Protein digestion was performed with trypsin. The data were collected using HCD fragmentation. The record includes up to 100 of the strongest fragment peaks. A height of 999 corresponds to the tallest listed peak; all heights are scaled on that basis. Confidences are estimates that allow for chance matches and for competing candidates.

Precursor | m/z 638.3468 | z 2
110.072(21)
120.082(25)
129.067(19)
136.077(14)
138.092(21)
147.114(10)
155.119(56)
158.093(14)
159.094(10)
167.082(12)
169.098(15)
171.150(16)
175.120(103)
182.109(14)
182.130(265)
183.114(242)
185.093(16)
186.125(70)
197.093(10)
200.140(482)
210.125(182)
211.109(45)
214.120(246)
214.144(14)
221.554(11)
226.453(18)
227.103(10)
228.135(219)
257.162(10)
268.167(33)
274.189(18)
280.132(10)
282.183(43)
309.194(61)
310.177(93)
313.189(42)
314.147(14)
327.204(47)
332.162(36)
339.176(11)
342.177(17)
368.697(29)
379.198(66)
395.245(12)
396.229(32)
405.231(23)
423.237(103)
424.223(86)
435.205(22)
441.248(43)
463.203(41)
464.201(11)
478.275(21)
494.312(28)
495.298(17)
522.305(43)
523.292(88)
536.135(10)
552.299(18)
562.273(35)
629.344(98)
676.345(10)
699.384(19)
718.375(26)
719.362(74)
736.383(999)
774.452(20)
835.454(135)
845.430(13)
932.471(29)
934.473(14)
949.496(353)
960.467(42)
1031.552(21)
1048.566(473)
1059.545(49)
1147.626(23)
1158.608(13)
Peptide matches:
  QVVNVPSFMVR - near certain
Modified residues: none; Calculated monoisotopic mass: 1274.6805 Da; Precursor mass error: -1.2 ppm; Backbone bonds with an ion: 9 of 10; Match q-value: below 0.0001
Peak labels: y1 175.120, y2 274.189, y3 405.231, y4 552.299, y6 736.383, y6^2+ 368.697, y7 835.454, y8 949.496, y9 1048.566, y10 1147.626, b2 228.135, b3 327.204, b4 441.248, y1-NH3 158.093, y2-NH3 257.162, y6-H2O 718.375, y6-NH3 719.362, y8-NH3 932.471, b2-H2O 210.125, b2-NH3 211.109, b3-H2O 309.194, b3-NH3 310.177, b4-H2O 423.237, b4-NH3 424.223, b5-H2O 522.305, b5-NH3 523.292, a2 200.140, p-H2O^2+ 629.344, internal-PS-H2O 167.082, internal-PS 185.093, internal-VN-CO 186.125, internal-VN 214.120, internal-VVN 313.189, internal-PSF 332.162, internal-PSFM 463.203, internal-PSFMV 562.273, imm. F 120.082